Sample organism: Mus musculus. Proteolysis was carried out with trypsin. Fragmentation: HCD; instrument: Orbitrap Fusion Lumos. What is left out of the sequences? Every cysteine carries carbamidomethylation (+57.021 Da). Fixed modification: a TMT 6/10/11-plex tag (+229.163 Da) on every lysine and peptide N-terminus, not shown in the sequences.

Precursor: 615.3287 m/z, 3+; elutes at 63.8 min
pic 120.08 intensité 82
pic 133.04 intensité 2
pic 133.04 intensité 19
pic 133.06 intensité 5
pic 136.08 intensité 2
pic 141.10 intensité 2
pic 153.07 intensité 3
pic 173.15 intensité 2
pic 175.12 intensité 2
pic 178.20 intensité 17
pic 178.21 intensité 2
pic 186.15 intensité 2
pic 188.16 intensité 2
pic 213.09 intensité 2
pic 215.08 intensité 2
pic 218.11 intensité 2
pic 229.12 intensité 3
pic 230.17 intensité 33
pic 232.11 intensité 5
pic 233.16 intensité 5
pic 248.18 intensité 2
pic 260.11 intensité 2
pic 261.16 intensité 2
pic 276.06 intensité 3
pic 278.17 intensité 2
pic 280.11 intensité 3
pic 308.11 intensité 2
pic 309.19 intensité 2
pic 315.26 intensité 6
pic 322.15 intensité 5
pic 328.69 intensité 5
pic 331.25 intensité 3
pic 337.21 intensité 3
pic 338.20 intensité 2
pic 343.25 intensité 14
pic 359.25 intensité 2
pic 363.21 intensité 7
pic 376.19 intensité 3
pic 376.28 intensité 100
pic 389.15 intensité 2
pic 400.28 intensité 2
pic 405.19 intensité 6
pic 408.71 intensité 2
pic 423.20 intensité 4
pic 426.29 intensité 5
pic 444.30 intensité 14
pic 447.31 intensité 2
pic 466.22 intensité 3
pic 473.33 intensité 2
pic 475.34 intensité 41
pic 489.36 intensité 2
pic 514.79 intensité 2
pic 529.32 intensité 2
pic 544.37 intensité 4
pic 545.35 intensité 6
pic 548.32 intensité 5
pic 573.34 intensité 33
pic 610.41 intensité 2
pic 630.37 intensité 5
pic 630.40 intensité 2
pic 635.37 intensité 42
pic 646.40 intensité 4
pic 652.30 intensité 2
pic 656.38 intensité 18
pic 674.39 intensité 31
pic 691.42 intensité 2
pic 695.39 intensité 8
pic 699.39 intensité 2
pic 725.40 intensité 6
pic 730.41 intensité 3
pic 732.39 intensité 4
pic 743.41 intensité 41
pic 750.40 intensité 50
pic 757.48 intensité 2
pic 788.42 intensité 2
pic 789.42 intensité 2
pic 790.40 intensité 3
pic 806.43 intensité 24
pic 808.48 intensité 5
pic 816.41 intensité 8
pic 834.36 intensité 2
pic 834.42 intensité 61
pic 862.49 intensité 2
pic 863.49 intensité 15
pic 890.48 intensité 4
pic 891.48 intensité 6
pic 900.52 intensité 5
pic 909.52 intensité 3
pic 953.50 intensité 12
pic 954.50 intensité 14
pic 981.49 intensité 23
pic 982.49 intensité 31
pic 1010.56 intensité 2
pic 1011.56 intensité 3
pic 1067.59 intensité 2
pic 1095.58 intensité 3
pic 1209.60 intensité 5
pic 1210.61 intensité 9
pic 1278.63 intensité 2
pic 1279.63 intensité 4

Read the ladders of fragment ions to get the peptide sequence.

The neutral mass is 1842.964 Da for the 3+ precursor at m/z 615.3287.

Stepping through the y ions from the C-terminus, beginning from water plus a proton (19.018):
y1 376.28: +357.26 = K(+229.16)
y2 475.34: +99.06 = V
y3 635.37: +160.03 = C(+57.02)
y4 750.40: +115.03 = D
y5 863.49: +113.09 = L/I
y6 1010.56: +147.07 = F
From the final y ion to the full peptide (MH+): 833.41 = residues not identified by this step

b ladder (N-terminus first), start = proton (1.007):
b1 343.25: +342.24 = L/I with the terminal +229.16
b2 444.30: +101.05 = T
b3 573.34: +129.04 = E
b4 674.39: +101.05 = T
b5 834.42: +160.03 = C(+57.02)
b6 981.49: +147.07 = F
b8 1209.60: +228.11 = maybe D + L/I, or E + V, or M + P; order not shown
Remaining mass between the last b ion and MH+ - H2O: 616.36 = residues not identified by this step

The spectrum matches LTETCFLDCVK, whose calculated mass is 1842.963 Da. The mass differences alone cannot distinguish L from I.

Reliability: almost certain, 99%
Peak assignments:
| m/z | ion |
|---|---|
| 376.28 | y1 |
| 120.08 | imm(F) |
| 834.42 | b5 |
| 750.40 | y4 |
| 635.37 | y3 |
| 475.34 | y2 |
| 573.34 | b3 |
| 230.17 | whole tag |
| 674.39 | b4 |
| 806.43 | a5 |
| 981.49 | b6 |
| 133.04 | imm(C(cam)) |
| 656.38 | b4-18 |
| 863.49 | y5 |
| 444.30 | b2 |
| 343.25 | b1 |
| 953.50 | a6 |
| 816.41 | b5-18 |
| 545.35 | a3 |
| 315.26 | a1 |
| 1209.60 | b8 |
| 232.11 | internal CV-28 |
| 233.16 | internal FL-28 |
| 426.29 | b2-18 |
| 646.40 | a4 |
| 732.39 | y4-18 |
| 280.11 | internal CF-28 |
| 376.19 | internal FLD |
| 276.06 | internal DC |
| 229.12 | internal LD |
| 389.15 | internal LDC |
| 359.25 | y1-17 |
| 308.11 | internal CF |
| 1010.56 | y6 |
| 260.11 | internal CV |
| 261.16 | internal FL |